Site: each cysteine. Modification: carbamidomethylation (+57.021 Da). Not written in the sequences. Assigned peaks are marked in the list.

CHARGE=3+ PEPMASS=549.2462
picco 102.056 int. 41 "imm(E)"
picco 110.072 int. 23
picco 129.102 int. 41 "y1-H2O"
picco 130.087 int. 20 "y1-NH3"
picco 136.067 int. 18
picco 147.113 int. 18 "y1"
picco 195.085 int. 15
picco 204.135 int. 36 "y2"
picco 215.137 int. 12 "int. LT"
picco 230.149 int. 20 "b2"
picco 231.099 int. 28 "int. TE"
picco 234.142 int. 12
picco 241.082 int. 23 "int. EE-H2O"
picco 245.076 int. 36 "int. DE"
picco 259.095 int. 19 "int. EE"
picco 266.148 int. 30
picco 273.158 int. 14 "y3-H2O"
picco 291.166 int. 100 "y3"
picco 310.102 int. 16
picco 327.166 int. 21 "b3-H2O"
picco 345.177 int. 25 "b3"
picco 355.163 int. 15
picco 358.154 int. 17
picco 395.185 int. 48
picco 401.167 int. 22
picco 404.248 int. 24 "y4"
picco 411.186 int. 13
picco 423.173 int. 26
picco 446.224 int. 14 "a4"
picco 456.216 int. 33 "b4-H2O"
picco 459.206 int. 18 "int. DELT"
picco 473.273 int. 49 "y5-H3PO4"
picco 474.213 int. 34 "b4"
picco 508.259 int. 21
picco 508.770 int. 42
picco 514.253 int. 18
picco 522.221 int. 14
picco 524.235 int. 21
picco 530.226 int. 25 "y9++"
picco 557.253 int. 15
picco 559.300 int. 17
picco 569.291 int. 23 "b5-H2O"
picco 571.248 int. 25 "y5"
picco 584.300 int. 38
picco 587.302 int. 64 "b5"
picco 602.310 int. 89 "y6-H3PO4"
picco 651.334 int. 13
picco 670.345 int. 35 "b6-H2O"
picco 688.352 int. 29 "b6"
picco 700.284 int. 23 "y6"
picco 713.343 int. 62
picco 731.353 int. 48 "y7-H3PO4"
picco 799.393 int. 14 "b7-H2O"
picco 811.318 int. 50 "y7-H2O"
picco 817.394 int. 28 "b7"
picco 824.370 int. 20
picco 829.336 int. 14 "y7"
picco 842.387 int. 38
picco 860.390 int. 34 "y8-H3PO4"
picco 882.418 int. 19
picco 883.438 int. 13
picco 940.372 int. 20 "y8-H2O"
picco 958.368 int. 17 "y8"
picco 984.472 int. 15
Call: TKDELTEEES(ph)LSGK
ID confidence: 0.95
Alternatives: none in contention
Modified residues: phosphorylation on S10
Calculated mass: 1644.7131 Da
Intensity explained: 65%
Residues the ladder does not order: T1-K2

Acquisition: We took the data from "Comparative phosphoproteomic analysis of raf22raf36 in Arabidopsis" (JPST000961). The origin of the sample is Arabidopsis thaliana. Proteolysis was carried out with trypsin. The experiment used TripleTOF 5600 as its mass spectrometer.